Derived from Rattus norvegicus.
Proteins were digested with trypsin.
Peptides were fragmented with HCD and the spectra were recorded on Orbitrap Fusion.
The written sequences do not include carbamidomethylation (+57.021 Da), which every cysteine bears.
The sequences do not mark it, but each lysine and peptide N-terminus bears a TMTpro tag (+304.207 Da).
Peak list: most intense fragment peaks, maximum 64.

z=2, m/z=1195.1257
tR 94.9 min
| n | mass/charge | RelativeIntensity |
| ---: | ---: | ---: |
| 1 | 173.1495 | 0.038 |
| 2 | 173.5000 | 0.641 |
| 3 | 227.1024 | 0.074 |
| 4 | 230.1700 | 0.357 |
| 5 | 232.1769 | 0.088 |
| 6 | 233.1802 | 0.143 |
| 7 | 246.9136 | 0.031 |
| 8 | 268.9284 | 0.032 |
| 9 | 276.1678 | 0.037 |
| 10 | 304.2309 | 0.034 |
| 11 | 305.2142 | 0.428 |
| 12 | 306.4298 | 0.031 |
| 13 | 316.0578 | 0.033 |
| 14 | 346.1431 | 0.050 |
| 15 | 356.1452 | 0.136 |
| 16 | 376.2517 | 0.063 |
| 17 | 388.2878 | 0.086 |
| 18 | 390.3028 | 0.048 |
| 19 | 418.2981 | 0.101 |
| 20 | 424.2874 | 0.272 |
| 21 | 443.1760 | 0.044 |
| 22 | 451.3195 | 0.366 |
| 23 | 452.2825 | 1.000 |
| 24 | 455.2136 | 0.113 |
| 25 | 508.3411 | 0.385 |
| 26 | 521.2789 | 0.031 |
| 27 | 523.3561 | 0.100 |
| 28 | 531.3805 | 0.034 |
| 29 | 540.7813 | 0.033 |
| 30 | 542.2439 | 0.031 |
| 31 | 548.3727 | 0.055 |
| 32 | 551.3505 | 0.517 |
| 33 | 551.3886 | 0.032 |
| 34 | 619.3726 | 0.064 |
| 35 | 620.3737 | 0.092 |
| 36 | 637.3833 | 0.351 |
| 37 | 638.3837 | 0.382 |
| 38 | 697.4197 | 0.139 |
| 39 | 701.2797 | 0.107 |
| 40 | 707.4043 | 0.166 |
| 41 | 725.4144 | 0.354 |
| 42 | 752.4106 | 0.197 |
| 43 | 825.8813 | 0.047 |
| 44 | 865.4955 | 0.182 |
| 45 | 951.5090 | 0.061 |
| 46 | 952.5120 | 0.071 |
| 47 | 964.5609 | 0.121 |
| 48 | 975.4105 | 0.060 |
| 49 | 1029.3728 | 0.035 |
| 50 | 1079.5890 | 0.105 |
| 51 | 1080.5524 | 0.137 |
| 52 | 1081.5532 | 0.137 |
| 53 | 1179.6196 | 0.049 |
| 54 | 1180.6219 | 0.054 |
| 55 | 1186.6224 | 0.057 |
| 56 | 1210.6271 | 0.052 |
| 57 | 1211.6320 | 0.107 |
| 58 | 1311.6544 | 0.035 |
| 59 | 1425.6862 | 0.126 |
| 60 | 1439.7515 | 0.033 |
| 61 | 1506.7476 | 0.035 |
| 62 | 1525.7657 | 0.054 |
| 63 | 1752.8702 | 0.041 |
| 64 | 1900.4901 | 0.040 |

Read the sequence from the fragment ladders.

With a charge of 2+, the precursor at m/z 1195.1257 amounts to 2388.237 Da as a neutral molecule.

For the y series, read from the C-terminus and start from water plus a proton (19.018):
y1 451.3195: +432.3017 = K(+304.21)
y2 508.3411: +57.0216 = G
y3 637.3833: +129.0422 = E
y4 752.4106: +115.0273 = D
y5 865.4955: +113.0849 = L/I
y6 964.5609: +99.0654 = V
y7 1079.5890: +115.0281 = D
y8 1210.6271: +131.0381 = M
Delta (MH+ - last y): 1178.62 = an unresolved gap

b ladder as read from the N-terminus, with a proton (1.007) as the base:
b1 452.2825: +451.2752 = F with the terminal +304.21
b2 551.3505: +99.0680 = V
b3 638.3837: +87.0332 = S
b4 725.4144: +87.0307 = S
b6 951.5090: +226.0946 = maybe E + P; order not shown
b7 1080.5524: +129.0434 = E
b8 1179.6196: +99.0672 = V
b10 1425.6862: +246.0666 = maybe D + M; order not shown
b(n) 1752.8702: +327.1840 = an unresolved gap
Going from the last b ion to the whole peptide (MH+ minus water): 618.36 = maybe K(+304.21) + W; order not shown

So far the sequence reads FVSS<gap 226.0946>EVMDVLDEGK, with masses in place of the unread parts. L stands for leucine or isoleucine, which have the same mass.

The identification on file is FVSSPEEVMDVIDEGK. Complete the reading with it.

226.0946 = PE (calculated 226.095)
Calculated mass 2388.238 Da; observed 2388.237 Da.

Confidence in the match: 0.99
Annotated peaks:
internal PE: 227.1024
cleaved tag: 305.2142
internal VMD: 346.1431
internal PEE: 356.1452
a1: 424.2874
internal SPEE: 443.1760
y1: 451.3195
b1: 452.2825
internal PEEV: 455.2136
y2: 508.3411
a2: 523.3561
b2: 551.3505
y3-H2O: 619.3726
b3-H2O: 620.3737
y3: 637.3833
b3: 638.3837
a4: 697.4197
internal PEEVMD: 701.2797
b4-H2O: 707.4043
b4: 725.4144
y4: 752.4106
y5: 865.4955
b6: 951.5090
b6 M+1: 952.5120
y6: 964.5609
y7: 1079.5890
b7: 1080.5524
b7 M+1: 1081.5532
b8: 1179.6196
b8 M+1: 1180.6219
p-NH3++: 1186.6224
y8: 1210.6271
b10: 1425.6862
b11-H2O: 1506.7476
b13: 1752.8702